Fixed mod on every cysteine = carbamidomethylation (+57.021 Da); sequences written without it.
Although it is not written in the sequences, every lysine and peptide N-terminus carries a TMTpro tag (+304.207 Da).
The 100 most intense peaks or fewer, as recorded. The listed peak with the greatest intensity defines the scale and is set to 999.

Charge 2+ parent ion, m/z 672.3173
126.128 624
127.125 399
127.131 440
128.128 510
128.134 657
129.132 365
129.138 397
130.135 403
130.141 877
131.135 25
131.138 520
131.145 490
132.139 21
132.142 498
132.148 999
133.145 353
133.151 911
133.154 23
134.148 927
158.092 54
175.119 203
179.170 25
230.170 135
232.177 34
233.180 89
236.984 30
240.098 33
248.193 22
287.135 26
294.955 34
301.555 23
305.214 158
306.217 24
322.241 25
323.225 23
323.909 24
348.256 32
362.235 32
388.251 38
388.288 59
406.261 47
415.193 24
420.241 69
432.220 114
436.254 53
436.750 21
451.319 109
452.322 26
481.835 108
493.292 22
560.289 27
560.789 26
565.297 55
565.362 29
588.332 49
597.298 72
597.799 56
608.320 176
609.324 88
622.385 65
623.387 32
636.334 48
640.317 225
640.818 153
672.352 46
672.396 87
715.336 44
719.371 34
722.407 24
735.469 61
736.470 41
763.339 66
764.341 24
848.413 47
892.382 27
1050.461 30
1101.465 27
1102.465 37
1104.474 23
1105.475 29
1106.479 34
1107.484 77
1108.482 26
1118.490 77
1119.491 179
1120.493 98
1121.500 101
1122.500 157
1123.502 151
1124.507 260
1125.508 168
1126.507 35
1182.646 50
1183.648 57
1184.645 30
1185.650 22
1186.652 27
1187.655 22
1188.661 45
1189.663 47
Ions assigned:
mz,ion
175.119,y1 +R
432.220,y3 +QE
436.254,b1 +M
565.297,b2 +E
636.334,b3 +A
158.092,y1-NH3
287.135,y2-NH3
415.193,y3-NH3
715.336,y6-CH4SO
719.371,b4-CH4SO
848.413,b5-CH4SO
640.317,prec-CH4SO++
305.214,tag ion
126.128,reporter
127.125,reporter
127.131,reporter
128.128,reporter
128.134,reporter
129.132,reporter
129.138,reporter
130.135,reporter
130.141,reporter
131.135,reporter
131.138,reporter
131.145,reporter
132.139,reporter
132.142,reporter
132.148,reporter
133.145,reporter
133.151,reporter
133.154,reporter
134.148,reporter
306.217,tag ion M+1
640.818,prec-CH4SO++ M+1
Sequence: MEAM[+15.9949]EQER
Probability correct: 80%
Not ruled out: M[+15.9949]EAMEQER (prob. 5%)
The fragments leave the site open.
Protein match: Rabphilin-3A (Rph3a, F1LPB9)
Taxon: Rattus norvegicus

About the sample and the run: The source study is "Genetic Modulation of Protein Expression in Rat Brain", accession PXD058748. The sample originates from Rattus norvegicus. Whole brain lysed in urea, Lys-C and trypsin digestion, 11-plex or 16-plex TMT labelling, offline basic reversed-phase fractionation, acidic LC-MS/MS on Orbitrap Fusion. Recorded for this sample: material: whole brain. Digestion: trypsin. Tandem mass spectra were obtained on Orbitrap Fusion by means of HCD fragmentation.